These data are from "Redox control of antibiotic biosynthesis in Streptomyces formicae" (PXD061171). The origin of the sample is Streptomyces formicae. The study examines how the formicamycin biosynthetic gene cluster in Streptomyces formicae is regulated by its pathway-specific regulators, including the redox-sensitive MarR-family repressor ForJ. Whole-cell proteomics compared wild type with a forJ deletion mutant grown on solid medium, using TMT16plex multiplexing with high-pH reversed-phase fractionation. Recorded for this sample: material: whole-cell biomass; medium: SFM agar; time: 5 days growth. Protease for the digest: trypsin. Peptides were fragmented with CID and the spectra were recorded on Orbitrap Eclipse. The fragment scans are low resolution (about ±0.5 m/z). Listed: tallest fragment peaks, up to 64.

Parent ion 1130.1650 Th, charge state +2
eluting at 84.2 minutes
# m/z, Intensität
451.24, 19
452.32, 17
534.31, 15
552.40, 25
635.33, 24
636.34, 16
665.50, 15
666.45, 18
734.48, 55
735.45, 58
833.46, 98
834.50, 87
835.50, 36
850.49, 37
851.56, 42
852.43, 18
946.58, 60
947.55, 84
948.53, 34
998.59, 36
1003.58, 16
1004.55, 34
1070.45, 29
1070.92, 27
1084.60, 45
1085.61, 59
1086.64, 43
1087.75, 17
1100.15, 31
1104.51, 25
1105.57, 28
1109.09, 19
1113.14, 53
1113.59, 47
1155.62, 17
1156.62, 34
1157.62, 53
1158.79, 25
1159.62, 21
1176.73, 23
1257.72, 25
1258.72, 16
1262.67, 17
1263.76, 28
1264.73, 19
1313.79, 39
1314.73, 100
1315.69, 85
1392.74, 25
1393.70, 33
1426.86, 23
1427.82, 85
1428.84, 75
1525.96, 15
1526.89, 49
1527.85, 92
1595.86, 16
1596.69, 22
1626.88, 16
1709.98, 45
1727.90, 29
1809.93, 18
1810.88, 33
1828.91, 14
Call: [TMTpro]-GATTVVLGTASFGQLTK[TMTpro]
How sure: confident, 99%
Precursor mass error: +1.0 ppm; Explained intensity: 27%; Protein: Putative secreted protein (KY5_5174, A0A291QF09); Location: 136-152; Order not shown by the fragments: G1-T3, G13-Q14
Annotated peaks:
  833.46 b6
  946.58 b7
  734.48 b5
  1157.62 b10-H2O
  1084.60 y7
  1313.79 y10
  850.49 y5
  552.40 y2
  1158.79 b10-H2O 13C
  1104.51 b9
  635.33 b4
  1426.86 y11
  451.24 y1
  1809.93 y15-NH3
  1155.62 y8
  1262.67 b11
  1003.58 b8
  1525.96 y12
  534.31 b3
  665.50 y3